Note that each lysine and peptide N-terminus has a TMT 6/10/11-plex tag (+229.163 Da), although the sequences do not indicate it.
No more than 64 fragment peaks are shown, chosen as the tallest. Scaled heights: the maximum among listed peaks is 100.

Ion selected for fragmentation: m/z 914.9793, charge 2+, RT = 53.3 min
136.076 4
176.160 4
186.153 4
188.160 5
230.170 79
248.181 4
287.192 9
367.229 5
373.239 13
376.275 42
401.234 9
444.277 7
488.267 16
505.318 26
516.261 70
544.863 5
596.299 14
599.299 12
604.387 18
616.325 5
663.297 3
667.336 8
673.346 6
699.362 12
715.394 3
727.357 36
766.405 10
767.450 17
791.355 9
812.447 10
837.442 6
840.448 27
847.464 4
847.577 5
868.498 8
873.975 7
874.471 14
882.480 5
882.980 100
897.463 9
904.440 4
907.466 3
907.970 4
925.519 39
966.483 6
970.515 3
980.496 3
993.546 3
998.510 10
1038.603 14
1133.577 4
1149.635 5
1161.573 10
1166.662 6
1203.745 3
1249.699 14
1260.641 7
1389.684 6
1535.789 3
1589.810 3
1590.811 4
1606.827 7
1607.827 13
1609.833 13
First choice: GNDM(ox)QIGTYVEK, high
Modified residues: oxidation on M4; Elemental formula: C73[13C]8H131N17[15N]2O26S; Monoisotopic mass: 1827.9442 Da; Precursor mass error: -0.1 ppm; Backbone bonds with an ion: 11 of 11; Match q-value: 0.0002; Order not shown by the fragments: none
Peak labels:
136.076 4 immonium Y
176.160 4 n/a
186.153 4 n/a
188.160 5 n/a
230.170 79 tag ion
248.181 4 n/a
287.192 9 b1
367.229 5 n/a
373.239 13 a2
376.275 42 y1
401.234 9 b2
444.277 7 n/a
488.267 16 a3
505.318 26 y2
516.261 70 b3
544.863 5 n/a
596.299 14 n/a
599.299 12 b4-CH4SO
604.387 18 y3
616.325 5 n/a
663.297 3 b4
667.336 8 n/a
673.346 6 n/a
699.362 12 n/a
715.394 3 n/a
727.357 36 b5-CH4SO
766.405 10 n/a
767.450 17 y4
791.355 9 b5
812.447 10 n/a
837.442 6 n/a
840.448 27 n/a
847.464 4 n/a
847.577 5 n/a
868.498 8 y5
873.975 7 n/a
874.471 14 n/a
882.480 5 n/a
882.980 100 parent-CH4SO²⁺
897.463 9 b7-CH4SO
904.440 4 b6
907.466 3 n/a
907.970 4 n/a
925.519 39 y6
966.483 6 n/a
970.515 3 n/a
980.496 3 n/a
993.546 3 n/a
998.510 10 b8-CH4SO
1038.603 14 y7
1133.577 4 n/a
1149.635 5 y8-NH3
1161.573 10 b9-CH4SO
1166.662 6 y8
1203.745 3 n/a
1249.699 14 y9-CH4SO
1260.641 7 b10-CH4SO
1389.684 6 b11-CH4SO
1535.789 3 n/a
1589.810 3 n/a
1590.811 4 n/a
1606.827 7 n/a
1607.827 13 n/a
1609.833 13 n/a

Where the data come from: In terms of species, the sample is from Drosophila melanogaster. Conditions of this sample: run type: fraction series; strain: w1118; material: thorax (skeletal muscle), male; mixed conditions: age 1 week and 8 weeks; fraction: 13. Enzyme used for proteolysis: trypsin. For these measurements the instrument was Orbitrap Fusion and fragmentation was done by HCD.